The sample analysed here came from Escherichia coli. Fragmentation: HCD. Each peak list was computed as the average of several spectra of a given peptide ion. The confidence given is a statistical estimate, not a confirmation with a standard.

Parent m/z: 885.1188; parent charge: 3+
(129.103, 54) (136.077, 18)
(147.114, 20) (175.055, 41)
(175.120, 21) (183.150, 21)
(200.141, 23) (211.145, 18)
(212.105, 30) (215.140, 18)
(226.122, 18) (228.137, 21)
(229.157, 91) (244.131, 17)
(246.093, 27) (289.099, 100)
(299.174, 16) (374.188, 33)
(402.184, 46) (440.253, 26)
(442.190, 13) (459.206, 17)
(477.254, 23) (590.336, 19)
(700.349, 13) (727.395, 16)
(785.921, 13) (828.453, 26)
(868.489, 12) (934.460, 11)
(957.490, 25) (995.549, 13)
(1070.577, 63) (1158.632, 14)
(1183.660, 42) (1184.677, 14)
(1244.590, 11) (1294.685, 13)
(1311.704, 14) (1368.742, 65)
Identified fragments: 175.120 is y1; 868.489 is y7; 1244.590 is y10; 957.490 is y16^2; 590.336 is b10^2; 136.077 is imm Y
Top candidate: KFFPGYVLVQMVM[Oxidation]NDASWHLVR (tentative)